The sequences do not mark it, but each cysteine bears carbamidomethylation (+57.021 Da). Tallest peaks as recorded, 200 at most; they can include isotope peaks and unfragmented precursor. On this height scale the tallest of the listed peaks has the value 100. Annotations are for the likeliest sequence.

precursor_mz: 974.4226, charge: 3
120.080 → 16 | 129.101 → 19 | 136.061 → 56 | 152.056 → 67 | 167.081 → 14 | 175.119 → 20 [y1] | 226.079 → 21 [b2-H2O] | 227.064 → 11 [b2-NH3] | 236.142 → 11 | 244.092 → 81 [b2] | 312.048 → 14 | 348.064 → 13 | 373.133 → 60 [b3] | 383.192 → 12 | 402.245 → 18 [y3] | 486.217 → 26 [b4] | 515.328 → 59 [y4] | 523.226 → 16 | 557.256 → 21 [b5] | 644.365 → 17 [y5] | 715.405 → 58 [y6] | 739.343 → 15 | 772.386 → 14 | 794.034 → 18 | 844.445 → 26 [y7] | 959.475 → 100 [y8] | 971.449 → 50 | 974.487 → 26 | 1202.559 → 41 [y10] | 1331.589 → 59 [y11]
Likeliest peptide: DQELAQES(ph)PPGMAGVENEDEAELNLR, probability 0.99
PTMs: phosphorylation on S8 | Molecular formula: C116H186N33O51PS | Monoisotopic mass: 2920.2434 Da | Precursor mass error: +0.9 ppm | Intensity explained: 63% | Bond coverage: 13 of 25 | Protein match: Nestin (NES, P48681) | Observed mass: 2920.246 Da | Order not shown by the fragments: D1-Q2, Q6-V15, N17-E18, N24-L25

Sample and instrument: Sample species: Homo sapiens. Experimental condition: material: cancer cell line. Enzymatic digestion was performed using trypsin. The experiment used Q Exactive Plus as its mass spectrometer.